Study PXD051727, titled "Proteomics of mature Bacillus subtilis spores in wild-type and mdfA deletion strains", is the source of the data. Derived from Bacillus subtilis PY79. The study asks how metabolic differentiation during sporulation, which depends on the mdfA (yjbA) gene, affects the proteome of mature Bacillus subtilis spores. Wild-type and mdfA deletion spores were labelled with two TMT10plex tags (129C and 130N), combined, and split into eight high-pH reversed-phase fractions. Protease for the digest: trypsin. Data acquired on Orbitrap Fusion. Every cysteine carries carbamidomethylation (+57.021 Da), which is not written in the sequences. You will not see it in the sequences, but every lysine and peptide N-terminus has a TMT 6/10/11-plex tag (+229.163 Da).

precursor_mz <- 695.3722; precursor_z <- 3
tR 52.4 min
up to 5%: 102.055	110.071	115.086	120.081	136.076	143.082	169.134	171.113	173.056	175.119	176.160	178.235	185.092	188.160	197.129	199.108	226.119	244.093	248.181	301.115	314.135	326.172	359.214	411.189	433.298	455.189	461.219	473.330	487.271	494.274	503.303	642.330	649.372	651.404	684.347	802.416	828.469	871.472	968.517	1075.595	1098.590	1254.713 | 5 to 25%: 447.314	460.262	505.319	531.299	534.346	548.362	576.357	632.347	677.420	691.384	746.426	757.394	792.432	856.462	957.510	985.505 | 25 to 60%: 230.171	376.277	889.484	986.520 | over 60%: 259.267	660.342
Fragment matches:
376.277,y1 +K
505.319,y2 +E
576.357,y3 +A
691.384,y4 +D
792.432,y5 +T
889.484,y6 +P
359.214,b1 +E
460.262,b2 +T
531.299,b3 +A
660.342,b4 +E
757.394,b5 +P
856.462,b6 +V
985.505,b7 +E
1098.590,b8 +L
871.472,y6-H2O
642.330,b4-H2O
503.303,a3
632.347,a4
828.469,a6
957.510,a7
169.134,int PV-CO
171.113,int PT-CO
197.129,int PV
199.108,int PT
314.135,int PTD
326.172,int EPV
411.189,int PPTD
102.055,immonium E
230.171,whole tag
Candidate sequences:
- ETAEPVELPPTDAEK, probability 0.90
Calculated monoisotopic mass: 2083.1091 Da
Mass error: -6.9 ppm
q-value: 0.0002
Source protein: Peptide deformylase 2 (defB, Q45495)
Order not shown by the fragments: none